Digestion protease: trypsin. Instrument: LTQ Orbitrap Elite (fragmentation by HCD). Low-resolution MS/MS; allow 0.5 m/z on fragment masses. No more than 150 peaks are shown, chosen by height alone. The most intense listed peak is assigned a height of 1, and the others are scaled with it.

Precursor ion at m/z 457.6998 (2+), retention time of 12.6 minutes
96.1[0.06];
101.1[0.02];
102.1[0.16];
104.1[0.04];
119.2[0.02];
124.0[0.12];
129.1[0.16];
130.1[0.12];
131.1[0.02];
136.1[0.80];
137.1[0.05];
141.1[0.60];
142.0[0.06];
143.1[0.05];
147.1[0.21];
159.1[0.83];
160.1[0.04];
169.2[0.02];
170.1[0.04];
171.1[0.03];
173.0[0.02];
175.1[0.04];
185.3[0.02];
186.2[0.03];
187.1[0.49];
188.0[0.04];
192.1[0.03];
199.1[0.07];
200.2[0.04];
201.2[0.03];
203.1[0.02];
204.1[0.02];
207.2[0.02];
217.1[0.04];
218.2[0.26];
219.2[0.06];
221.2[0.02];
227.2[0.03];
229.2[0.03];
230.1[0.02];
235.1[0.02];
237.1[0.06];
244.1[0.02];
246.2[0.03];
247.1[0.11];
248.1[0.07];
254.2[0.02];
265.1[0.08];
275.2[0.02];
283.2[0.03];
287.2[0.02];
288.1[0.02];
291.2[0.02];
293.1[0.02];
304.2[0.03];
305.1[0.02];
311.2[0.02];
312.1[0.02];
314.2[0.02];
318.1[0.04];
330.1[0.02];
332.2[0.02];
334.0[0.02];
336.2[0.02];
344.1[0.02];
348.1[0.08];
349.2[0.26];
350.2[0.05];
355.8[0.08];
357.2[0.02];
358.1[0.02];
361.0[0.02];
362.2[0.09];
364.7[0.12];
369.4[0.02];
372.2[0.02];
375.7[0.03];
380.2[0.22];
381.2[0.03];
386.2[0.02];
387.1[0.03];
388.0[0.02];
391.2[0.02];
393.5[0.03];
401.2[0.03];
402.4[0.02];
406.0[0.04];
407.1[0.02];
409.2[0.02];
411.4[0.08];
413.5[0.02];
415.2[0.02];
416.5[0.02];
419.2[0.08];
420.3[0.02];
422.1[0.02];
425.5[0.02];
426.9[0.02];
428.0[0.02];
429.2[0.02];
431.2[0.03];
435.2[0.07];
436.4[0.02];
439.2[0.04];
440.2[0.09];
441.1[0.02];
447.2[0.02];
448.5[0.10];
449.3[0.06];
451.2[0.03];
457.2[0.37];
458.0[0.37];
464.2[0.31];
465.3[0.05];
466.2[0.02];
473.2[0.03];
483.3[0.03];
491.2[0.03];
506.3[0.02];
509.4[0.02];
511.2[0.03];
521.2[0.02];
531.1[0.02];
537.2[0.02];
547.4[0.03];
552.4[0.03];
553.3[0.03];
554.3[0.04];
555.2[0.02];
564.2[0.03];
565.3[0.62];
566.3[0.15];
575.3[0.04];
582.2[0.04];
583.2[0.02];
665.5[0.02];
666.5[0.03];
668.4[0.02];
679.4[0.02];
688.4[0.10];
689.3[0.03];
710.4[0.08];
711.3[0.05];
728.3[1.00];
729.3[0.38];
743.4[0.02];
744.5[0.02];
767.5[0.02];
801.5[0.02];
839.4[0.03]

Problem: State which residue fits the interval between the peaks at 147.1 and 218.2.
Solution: The match is alanine (A): gap 71.1, residue mass 71.0.

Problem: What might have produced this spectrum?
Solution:
* GEYTDMAK [99%]

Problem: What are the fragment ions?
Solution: 104.1 immonium M, 129.1 y1-18, 136.1 immonium Y, 147.1 y1, 159.1 a2, 169.2 b2-18, 187.1 b2, 218.2 y2, 349.2 y3, 364.7 y6^2+, 448.5 p-18^2+, 451.2 b4, 464.2 y4, 465.3 y4 M+1, 565.3 y5, 710.4 y6-18, 728.3 y6, 729.3 y6 M+1, 839.4 y7-18

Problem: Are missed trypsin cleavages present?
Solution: The peptide contains none.